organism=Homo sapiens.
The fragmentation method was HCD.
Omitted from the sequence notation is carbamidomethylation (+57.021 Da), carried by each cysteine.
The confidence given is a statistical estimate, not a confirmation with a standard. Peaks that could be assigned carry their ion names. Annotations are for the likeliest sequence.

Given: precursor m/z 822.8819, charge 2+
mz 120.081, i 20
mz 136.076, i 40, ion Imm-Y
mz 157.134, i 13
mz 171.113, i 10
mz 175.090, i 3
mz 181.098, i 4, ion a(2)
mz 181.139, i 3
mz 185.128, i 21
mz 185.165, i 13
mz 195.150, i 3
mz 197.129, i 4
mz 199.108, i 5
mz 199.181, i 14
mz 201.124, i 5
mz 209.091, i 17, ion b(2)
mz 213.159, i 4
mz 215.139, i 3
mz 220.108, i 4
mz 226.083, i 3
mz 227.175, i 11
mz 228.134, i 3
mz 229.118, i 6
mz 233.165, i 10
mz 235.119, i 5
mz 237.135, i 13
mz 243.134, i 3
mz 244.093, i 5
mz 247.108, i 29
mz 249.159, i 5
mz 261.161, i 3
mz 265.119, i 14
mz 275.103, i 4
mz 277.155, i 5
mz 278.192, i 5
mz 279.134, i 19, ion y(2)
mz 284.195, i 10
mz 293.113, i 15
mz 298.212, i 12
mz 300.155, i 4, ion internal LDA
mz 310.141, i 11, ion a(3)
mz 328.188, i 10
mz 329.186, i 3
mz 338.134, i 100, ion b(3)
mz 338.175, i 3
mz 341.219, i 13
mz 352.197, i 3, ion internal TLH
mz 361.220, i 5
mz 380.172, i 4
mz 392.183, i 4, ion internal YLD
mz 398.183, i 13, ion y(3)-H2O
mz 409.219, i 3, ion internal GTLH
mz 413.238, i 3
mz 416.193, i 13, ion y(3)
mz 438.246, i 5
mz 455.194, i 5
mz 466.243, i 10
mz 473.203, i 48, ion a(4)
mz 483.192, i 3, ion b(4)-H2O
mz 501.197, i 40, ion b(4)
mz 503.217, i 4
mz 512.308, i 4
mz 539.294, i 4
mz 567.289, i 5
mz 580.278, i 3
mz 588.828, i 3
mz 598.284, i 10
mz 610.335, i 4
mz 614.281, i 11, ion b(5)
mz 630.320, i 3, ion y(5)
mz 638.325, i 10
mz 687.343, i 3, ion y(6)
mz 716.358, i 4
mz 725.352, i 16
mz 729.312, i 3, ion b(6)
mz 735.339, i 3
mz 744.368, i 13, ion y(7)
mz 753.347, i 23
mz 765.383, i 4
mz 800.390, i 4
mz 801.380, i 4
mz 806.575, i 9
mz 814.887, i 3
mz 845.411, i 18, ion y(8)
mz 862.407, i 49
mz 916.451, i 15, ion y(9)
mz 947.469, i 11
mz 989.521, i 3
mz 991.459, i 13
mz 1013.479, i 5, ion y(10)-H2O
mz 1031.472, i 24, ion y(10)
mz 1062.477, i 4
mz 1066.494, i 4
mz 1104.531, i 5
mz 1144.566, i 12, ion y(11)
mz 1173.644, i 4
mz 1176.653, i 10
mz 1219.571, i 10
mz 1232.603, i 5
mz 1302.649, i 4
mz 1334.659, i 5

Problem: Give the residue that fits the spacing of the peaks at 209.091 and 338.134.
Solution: The step is 129.043; glutamate (E) has residue mass 129.043 and matches it.

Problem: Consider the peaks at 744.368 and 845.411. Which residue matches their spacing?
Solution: For a gap of 101.043, the match is threonine (T), with residue mass 101.048.

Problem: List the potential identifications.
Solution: {"(pyro)-QPEYLDATGGTLHPY": "high, 99%"}

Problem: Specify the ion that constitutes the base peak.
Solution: That peak, m/z 338.134, is b(3): the first 3 residues (QPE), charge 1+.